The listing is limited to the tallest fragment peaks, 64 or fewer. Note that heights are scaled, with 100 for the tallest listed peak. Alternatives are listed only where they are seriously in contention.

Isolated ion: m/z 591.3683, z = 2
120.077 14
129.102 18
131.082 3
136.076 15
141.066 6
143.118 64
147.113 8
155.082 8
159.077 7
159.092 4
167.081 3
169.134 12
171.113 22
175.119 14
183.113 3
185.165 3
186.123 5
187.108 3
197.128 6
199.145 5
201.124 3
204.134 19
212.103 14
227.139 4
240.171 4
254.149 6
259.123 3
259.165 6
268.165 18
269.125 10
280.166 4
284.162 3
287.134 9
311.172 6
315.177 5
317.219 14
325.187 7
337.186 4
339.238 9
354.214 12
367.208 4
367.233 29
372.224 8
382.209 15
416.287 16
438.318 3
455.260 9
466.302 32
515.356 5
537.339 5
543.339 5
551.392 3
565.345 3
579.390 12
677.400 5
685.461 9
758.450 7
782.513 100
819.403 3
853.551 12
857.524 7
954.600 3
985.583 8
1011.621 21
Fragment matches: y1 +K (147.113); y2 +G (204.134); y3 +I (317.219); y4 +V (416.287); y5 +V (515.356); y7 +GL (685.461); y8 +P (782.513); y9 +A (853.551); y10 +T (954.600); y11 +G (1011.621); b2 +GI (171.113); y1-18 (129.102); y2-18 (186.123); y2-17 (187.108); b4-18 (311.172); b5-18 (382.209); a2 (143.118); int GT-28 (131.082); int GT-18 (141.066); int PG (155.082); int GT (159.077); int VV (199.145); int PGL (268.165); int PGLV (367.233); int PGLVV (466.302); int PGLVVI (579.390)
Shortlist:
1) GIGTAPGLVVIGK (secure, 99%)
Explained intensity: 65%
Bond coverage: 10 of 12
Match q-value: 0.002
Protein: IPTL-CTERM protein sorting domain-containing protein (MELA_00855, A0A564ZIL9)
Organism: Candidatus Methylomirabilis
Observed mass: 1180.722 Da
Termini: one end was not made by the enzyme

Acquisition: The sample was obtained from Candidatus Methylomirabilis lanthanidiphila. Sample conditions: material: enriched S-layer patches from bioreactor enrichment culture; medium: nitrite mineral medium with methane; extract: S-layer enrichment (SDS boiling, ultracentrifugation). Digest: trypsin. MS used: Q Exactive.